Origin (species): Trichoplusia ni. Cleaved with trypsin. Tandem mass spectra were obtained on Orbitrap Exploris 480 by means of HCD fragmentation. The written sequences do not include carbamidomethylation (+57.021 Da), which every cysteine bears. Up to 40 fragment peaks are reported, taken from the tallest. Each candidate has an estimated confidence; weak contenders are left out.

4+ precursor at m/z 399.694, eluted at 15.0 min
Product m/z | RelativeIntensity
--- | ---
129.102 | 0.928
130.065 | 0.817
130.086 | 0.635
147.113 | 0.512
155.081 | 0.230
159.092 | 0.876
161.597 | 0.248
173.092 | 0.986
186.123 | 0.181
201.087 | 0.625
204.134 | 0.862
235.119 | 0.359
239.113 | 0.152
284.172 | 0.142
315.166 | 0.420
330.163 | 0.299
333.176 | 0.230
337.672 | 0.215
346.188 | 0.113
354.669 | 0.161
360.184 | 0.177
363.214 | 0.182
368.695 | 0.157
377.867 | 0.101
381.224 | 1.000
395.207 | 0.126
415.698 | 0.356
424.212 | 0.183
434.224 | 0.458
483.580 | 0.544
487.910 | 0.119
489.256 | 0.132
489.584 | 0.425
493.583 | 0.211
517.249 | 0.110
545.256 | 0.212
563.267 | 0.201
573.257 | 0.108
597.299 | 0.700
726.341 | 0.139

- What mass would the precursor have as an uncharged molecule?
  1594.747 Da, where the mass equals 4 times (m/z − 1.00728).

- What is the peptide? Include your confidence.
  KTHNTHQWETEGK
Certainty: 0.99

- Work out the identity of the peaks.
  y1-H2O: 129.10
y1-NH3: 130.09
y1: 147.11
W immonium: 159.09
y2-H2O: 186.12
y2: 204.13
y3-H2O: 315.17
y3: 333.18
b6++: 360.18
b7-NH3++: 415.70
b7++: 424.21
y4: 434.22
b8++: 517.25
y5-H2O: 545.26
y5: 563.27
b9-NH3++: 573.26

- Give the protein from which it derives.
  Ankyrin repeat domain-containing protein 17 isoform X1 (LOC113496677, A0A7E5VUF2), residues 1862 to 1874.

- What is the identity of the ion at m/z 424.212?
  That peak, m/z 424.212, is b7++: the first 7 residues (KTHNTHQ), charge 2+.

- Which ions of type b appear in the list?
  b6, b7 and b8.

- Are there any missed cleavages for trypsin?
  1; cleavage was missed after K1.